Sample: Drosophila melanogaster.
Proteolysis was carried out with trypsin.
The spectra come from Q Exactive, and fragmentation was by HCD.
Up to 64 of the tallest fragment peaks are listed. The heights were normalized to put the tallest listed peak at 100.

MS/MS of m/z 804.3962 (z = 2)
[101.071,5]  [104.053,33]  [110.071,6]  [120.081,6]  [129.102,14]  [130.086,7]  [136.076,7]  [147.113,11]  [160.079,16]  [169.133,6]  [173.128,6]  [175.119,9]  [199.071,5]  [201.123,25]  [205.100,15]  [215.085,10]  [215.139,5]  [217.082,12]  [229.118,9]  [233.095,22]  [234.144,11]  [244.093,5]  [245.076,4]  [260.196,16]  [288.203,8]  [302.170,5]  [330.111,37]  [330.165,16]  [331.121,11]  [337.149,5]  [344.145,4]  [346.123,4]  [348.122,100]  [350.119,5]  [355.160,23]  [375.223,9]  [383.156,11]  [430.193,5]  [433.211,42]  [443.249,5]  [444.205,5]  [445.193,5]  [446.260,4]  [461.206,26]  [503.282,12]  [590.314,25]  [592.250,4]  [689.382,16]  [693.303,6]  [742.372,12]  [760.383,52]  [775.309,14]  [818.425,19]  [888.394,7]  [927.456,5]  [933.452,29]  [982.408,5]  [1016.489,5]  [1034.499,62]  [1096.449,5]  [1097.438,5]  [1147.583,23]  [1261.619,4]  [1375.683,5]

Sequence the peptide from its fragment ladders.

The precursor appears at m/z 804.3962 with charge 2+; its neutral mass is 1606.778 Da.

y ions, from the C-terminus, starting at water plus a proton (19.018):
y1 147.113: +128.095 = K
y2 260.196: +113.083 = L/I
y3 375.223: +115.027 = D
y4 446.260: +71.037 = A
y5 503.282: +57.022 = G
y6 590.314: +87.032 = S
y7 689.382: +99.068 = V
y8 818.425: +129.043 = E
y9 933.452: +115.027 = perhaps D
y10 1034.499: +101.047 = T
y11 1147.583: +113.084 = L/I
y13 1375.683: +228.100 = tentatively D + L/I, or E + V, or M + P, or N + N, order unknown
Interval from the last y ion to the full peptide (MH+): 232.10 = tentatively M + T, order unknown

Stepping through the b ions from the N-terminus, beginning from a proton (1.007):
b2 233.095: +232.088 = tentatively M + T, order unknown
b3 348.122: +115.027 = D
b4 461.206: +113.084 = L/I

That gives [232.088 Da]DLLT[115.027 Da]EVSGADLK; these steps do not settle the rest. Read L as L or I.

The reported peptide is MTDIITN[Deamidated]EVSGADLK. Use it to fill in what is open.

The gap of 232.088 is MT, calculated 232.088.
The gap of 115.027 is N[Deamidated], calculated 115.027.
Peptide mass: 1606.776 Da (calculated).

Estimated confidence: 99%
Ions assigned: 348.122 -> b3; 1034.499 -> y10; 433.211 -> a4; 330.111 -> b3-H2O; 104.053 -> immonium M; 933.452 -> y9; 461.206 -> b4; 590.314 -> y6; 201.123 -> int DI-CO; 1147.583 -> y11; 233.095 -> b2; 818.425 -> y8; 330.165 -> int TDI; 260.196 -> y2; 689.382 -> y7; 205.100 -> a2; 129.102 -> y1-H2O; 503.282 -> y5; 217.082 -> int TD; 331.121 -> int SGAD; 147.113 -> y1; 215.085 -> b2-H2O; 375.223 -> y3; 229.118 -> int DI; 130.086 -> y1-NH3; 199.071 -> int TD-H2O; 244.093 -> int GAD; 1016.489 -> y10-H2O; 445.193 -> int TN[Deamidated]EV; 443.249 -> int TDII; 215.139 -> int IT; 1375.683 -> y13; 446.260 -> y4; 344.145 -> int N[Deamidated]EV; 346.123 -> int TN[Deamidated]E; 245.076 -> int N[Deamidated]E